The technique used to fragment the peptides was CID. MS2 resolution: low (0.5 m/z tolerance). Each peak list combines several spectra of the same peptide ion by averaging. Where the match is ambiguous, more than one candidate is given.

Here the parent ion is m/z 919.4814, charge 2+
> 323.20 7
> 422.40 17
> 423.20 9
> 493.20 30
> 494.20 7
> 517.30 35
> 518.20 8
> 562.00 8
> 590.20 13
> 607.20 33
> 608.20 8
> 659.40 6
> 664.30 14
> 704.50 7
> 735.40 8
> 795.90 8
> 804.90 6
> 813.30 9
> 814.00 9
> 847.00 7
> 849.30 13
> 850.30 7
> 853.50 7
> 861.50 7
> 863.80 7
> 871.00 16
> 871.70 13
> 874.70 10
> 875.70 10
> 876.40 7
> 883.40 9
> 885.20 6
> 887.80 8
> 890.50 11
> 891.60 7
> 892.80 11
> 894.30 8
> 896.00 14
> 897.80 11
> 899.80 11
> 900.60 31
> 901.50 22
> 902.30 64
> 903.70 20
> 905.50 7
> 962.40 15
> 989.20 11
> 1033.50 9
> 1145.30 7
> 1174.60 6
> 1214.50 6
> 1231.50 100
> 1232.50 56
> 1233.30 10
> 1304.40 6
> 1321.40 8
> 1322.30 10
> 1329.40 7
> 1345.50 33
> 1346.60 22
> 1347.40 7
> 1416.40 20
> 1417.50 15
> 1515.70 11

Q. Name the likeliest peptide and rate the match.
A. PPQVANPTALNAFPSSAR
Estimated confidence: 99%

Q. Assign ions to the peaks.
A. {"b3+": 323.20, "b5+": 493.20, "b5+ isotope": 494.20, "y5+ or y10++": 517.30, "b6-NH3+": 590.20, "b6+": 607.20, "b6+ isotope": 608.20, "y6+": 664.30, "y7+": 735.40, "y16-H2O++": 813.30, "y8+": 849.30, "y8+ isotope": 850.30, "y17++": 871.00, "b9+": 876.40, "y9+": 962.40, "y10+": 1033.50, "b12+": 1174.60, "y12-NH3+": 1214.50, "y12+": 1231.50, "y12+ isotope": 1232.50, "y13+": 1345.50, "y13+ isotope": 1346.60, "y15+": 1515.70}

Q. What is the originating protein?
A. ATP synthase subunit f, mitochondrial (atp17, O94377), residues 11 to 28.

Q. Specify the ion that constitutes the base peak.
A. The signal at m/z 1231.50 is annotated y12+: the last 12 residues (PTALNAFPSSAR), charge 1+.

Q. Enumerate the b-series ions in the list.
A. b3, b5, b6, b9 and b12.

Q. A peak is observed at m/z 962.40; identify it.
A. The peak at m/z 962.40 is assigned to y9+, which represents the last 9 residues (LNAFPSSAR), charge 1+.